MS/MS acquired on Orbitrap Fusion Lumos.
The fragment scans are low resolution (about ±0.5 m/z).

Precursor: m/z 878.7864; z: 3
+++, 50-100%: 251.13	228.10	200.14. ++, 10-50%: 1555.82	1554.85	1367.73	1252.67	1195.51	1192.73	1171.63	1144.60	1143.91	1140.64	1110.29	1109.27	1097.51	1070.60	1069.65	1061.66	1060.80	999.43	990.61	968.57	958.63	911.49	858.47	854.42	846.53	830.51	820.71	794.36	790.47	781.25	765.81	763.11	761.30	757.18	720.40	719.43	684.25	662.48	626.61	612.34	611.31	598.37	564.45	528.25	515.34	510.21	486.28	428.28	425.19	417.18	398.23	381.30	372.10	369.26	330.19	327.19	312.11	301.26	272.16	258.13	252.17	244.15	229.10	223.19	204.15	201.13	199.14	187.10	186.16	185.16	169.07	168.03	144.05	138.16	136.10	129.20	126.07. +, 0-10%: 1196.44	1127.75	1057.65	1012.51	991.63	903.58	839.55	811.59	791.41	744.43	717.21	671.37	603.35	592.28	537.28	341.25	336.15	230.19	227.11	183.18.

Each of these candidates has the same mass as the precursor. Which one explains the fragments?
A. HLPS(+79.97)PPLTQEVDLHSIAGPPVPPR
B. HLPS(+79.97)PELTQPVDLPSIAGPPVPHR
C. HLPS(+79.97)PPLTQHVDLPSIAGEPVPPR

HLPS(+79.97)PPLTQEVDLHSIAGPPVPPR (A).

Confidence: 0.98
Fragment ions: 251.13 = b2; 223.19 = a2; 1060.80 = y20²⁺; 126.07 = b2²⁺; 611.31 = b6-H3PO4; 369.26 = y3; 272.16 = y2; 719.43 = y7; 990.61 = y10; 1192.73 = y22²⁺; 330.19 = b3-H2O; 790.47 = y8; 662.48 = y6; 417.18 = b4-H3PO4; 846.53 = precursor-H3PO4³⁺; 794.36 = a7; 958.63 = b17²⁺; 258.13 = b4²⁺ or b5-H3PO4²⁺; 185.16 = y3²⁺; 564.45 = y11²⁺; 1127.75 = y11; 903.58 = y9; 991.63 = y10 iso1; 1012.51 = y19²⁺